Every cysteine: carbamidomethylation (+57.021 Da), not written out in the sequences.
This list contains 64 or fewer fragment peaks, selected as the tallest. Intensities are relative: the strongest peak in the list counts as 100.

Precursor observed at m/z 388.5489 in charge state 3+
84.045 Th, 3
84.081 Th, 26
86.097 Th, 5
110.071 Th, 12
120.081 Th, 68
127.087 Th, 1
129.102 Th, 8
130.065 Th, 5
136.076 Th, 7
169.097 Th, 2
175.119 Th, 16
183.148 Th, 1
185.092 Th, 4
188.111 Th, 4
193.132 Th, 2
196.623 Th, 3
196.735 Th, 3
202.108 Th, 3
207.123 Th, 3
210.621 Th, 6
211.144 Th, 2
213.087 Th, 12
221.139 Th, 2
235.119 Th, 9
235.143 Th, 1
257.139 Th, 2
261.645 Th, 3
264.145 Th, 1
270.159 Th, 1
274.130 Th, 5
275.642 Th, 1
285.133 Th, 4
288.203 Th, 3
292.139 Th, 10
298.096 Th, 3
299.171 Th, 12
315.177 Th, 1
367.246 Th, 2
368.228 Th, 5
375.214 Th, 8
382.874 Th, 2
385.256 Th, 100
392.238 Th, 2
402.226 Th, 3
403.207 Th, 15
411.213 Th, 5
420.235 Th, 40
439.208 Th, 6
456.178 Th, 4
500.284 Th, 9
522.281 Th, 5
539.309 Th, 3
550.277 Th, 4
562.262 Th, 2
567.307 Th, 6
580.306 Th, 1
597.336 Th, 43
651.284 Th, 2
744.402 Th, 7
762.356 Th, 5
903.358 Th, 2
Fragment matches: 175.119 y1, 288.203 y2, 385.256 y3, 193.132 y3 2+, 500.284 y4, 597.336 y5, 299.171 y5 2+, 744.402 y6, 420.235 b4, 210.621 b4 2+, 567.307 b5, 367.246 y3-H2O, 368.228 y3-NH3, 580.306 y5-NH3, 169.097 b2-NH3, 402.226 b4-H2O, 403.207 b4-NH3, 202.108 b4-NH3 2+, 550.277 b5-NH3, 275.642 b5-NH3 2+, 762.356 b7-NH3, 392.238 a4, 539.309 a5, 382.874 prec-NH3 3+, 183.148 PL-CO internal, 185.092 PD-CO internal, 207.123 PH-CO internal, 211.144 PL internal, 213.087 PD internal, 235.119 PH internal, 257.139 HF-CO internal, 285.133 HF internal, 292.139 GPH internal, 439.208 GPHF internal, 84.081 immonium K-NH3, 86.097 immonium L/I, 110.071 immonium H, 120.081 immonium F
Suggested sequence: KGPHFPDPLR
Probability correct: 0.99
Molecular formula: C54H82N16O13
Monoisotopic mass: 1162.6247 Da
Explained intensity: 85%
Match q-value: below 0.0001
Measured neutral mass: 1162.625 Da

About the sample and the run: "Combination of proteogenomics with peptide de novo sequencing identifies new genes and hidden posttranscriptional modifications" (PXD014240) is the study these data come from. In terms of species, the sample is from Sordaria macrospora. The sample: strain: R19027 (wild type); genotype: wild type; genome: PRJNA391581; material: mycelium; time: 7 days; medium: BMM liquid medium; method: trypsin digestion, pH 8. enzyme=trypsin.